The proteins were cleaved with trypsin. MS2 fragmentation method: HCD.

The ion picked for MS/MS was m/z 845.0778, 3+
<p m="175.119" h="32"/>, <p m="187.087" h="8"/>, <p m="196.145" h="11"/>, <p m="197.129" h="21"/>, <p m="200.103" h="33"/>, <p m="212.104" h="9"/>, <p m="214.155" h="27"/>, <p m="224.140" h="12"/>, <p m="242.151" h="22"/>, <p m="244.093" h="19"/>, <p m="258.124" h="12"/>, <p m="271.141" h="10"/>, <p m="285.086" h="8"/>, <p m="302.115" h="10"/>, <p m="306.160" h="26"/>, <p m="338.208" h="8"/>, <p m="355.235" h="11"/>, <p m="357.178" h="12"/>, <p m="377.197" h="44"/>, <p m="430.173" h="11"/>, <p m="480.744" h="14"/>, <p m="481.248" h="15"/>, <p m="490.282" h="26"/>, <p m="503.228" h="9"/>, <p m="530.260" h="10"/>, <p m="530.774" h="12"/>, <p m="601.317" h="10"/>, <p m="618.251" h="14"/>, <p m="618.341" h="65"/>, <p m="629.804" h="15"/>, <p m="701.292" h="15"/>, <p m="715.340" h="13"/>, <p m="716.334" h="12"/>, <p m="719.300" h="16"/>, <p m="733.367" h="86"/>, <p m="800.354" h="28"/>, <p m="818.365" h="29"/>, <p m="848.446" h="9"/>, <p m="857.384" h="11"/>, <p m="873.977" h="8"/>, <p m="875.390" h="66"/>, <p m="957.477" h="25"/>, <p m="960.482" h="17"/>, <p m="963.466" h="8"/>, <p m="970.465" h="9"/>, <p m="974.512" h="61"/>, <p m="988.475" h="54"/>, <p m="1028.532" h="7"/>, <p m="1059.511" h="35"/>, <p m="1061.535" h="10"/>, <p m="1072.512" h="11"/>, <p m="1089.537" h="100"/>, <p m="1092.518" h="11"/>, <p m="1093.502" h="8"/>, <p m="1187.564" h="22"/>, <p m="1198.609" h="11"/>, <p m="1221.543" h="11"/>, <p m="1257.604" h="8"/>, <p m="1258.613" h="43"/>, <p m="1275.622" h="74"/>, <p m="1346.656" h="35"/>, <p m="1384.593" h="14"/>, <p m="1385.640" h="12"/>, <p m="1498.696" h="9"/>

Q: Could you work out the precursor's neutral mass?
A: The neutral mass is 2532.212 Da, from (m/z − 1.00728) × 3.

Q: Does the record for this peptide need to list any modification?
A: None.

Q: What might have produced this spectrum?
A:
- YTEHSTVGIAQAWDQLDQLAMR, confident

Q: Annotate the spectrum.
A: 175.119 (y1), 200.103 (internal-AQ), 214.155 (internal-QL-CO), 242.151 (internal-QL), 244.093 (internal-DQ), 258.124 (internal-AW), 271.141 (internal-AQA), 302.115 (internal-WD), 306.160 (y2), 357.178 (internal-DQL), 377.197 (y3), 430.173 (internal-WDQ), 490.282 (y4), 530.260 (b10²⁺), 601.317 (y5-NH3), 618.251 (b5), 618.341 (y5), 629.804 (b12²⁺), 701.292 (b6-H2O), 719.300 (b6), 733.367 (y6), 800.354 (b7-H2O), 818.365 (b7), 857.384 (b8-H2O), 875.390 (b8), 957.477 (y8-NH3), 960.482 (a9), 970.465 (b9-H2O), 974.512 (y8), 988.475 (b9), 1059.511 (b10), 1061.535 (y19-H2O²⁺), 1072.512 (y9-NH3), 1089.537 (y9), 1187.564 (b11), 1257.604 (y10-H2O), 1258.613 (b12), 1275.622 (y10), 1346.656 (y11)

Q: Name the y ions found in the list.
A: y1, y2, y3, y4, y5, y6, y8, y9, y10 and y11.